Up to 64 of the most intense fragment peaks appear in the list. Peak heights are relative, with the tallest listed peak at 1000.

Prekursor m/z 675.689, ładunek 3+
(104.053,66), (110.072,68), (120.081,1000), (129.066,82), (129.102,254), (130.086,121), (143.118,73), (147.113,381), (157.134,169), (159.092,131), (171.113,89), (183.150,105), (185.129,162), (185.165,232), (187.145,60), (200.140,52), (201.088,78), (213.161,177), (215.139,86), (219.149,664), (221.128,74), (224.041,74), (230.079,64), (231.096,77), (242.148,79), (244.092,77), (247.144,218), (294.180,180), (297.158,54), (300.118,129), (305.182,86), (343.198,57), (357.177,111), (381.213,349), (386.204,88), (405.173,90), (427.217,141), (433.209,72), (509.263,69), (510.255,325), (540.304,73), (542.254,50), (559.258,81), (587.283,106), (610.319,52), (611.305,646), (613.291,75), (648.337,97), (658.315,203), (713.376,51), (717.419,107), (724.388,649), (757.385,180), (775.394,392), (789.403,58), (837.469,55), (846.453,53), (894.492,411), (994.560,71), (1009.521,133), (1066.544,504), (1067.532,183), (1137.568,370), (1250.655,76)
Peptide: VFGEATAVLAGDGLLTESFK - very high, 99%
Mods: none
Theoretical neutral mass: 2024.0466 Da
From protein: Farnesyl diphosphate synthase (ispA, P54383)
Location: 105-124
Order not fixed by the main ion series: V1-F2, G3-E4, A5-V8
Fragment matches: 120.081: immonium F, 129.066: AG internal, 129.102: y1-H2O, 130.086: y1-NH3, 143.118: AV-CO internal, 147.113: y1, 157.134: LA-CO internal, 171.113: AV internal, 185.129: LA internal, 185.165: VL-CO internal, 187.145: LT-CO internal, 201.088: EA internal, 213.161: VL internal, 215.139: LT internal, 219.149: a2, 230.079: GDG internal, 231.096: TE internal, 242.148: LAG internal, 244.092: AGD internal, 247.144: b2, 294.180: y2, 343.198: ATAV internal, 357.177: LAGD internal, 381.213: y3, 433.209: b4, 510.255: y4, 587.283: b6-H2O, 611.305: y5, 658.315: b7-H2O, 724.388: y6, 757.385: b8-H2O, 775.394: b8, 837.469: y7, 894.492: y8, 1009.521: y9, 1066.544: y10, 1137.568: y11, 1250.655: y12

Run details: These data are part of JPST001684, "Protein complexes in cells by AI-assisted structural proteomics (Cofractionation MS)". Sampled organism(s): Bacillus subtilis subsp. subtilis str. 168. Experimental condition: strain: 168. The peptides come from proteins digested with trypsin. Which instrument? Q Exactive.